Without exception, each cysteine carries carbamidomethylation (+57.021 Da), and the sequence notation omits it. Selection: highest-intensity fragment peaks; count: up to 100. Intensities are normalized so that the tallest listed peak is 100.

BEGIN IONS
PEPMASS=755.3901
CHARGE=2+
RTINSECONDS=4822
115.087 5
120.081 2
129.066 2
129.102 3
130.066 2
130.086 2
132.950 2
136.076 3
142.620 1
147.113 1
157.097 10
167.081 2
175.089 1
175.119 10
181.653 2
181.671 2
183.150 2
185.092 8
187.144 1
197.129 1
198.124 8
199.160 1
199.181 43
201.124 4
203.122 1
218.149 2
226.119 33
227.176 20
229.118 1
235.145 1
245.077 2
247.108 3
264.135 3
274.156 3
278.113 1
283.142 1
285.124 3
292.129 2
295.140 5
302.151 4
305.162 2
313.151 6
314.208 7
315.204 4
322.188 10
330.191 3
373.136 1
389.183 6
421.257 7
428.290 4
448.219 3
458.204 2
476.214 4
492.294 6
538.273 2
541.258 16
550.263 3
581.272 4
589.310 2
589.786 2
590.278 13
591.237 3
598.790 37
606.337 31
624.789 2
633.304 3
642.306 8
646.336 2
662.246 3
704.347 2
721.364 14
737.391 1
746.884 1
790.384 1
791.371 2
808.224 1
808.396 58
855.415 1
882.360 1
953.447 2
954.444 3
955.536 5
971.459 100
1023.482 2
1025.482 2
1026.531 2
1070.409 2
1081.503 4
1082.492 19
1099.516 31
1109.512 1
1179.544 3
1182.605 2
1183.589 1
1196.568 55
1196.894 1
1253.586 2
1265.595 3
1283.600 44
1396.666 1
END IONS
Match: LISPQYSDNAVFR - 0.99
PTMs: none | Molecular formula: C68H104N18O21 | Calculated mass: 1508.7623 Da | Matched intensity: 85% | Cleavages seen: 11 of 12 | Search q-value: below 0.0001 | Protein: Serine/threonine-protein kinase PknD (pknD, P9WI79) | Species: Mycobacterium tuberculosis | Precursor neutral mass: 1508.766 Da | Order taken from the database: none
Annotation: 120.08 immonium F, 136.08 immonium Y, 157.10 int. SP-28, 167.08 int. SP-18, 175.12 y1, 185.09 int. SP, 198.12 int. PQ-28, 199.18 a2, 201.12 int. IS, 226.12 int. PQ, 227.18 b2, 264.14 int. QY-28, 292.13 int. QY, 295.14 int. SPQ-18, 305.16 y2-17, 313.15 int. SPQ, 314.21 b3, 322.19 y2, 389.18 int. PQY, 421.26 y3, 476.21 int. SPQY, 492.29 y4, 541.26 y9-18^2, 550.26 y9^2, 589.31 y5-17, 589.79 y10-18^2, 590.28 y10-17^2, 598.79 y10^2, 606.34 y5, 633.30 y11-18^2, 642.31 y11^2, 721.36 y6, 790.38 y7-18, 791.37 y7-17, 808.40 y7, 953.45 y8-18, 971.46 y8, 1081.50 y9-18, 1082.49 y9-17, 1099.52 y9, 1179.54 y10-17, 1196.57 y10, 1265.60 y11-18, 1283.60 y11

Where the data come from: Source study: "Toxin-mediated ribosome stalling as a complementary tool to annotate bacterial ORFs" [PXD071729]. The biological material was derived from Mycobacterium tuberculosis H37Rv. The proteins were cleaved with trypsin. Instrument | Orbitrap Eclipse.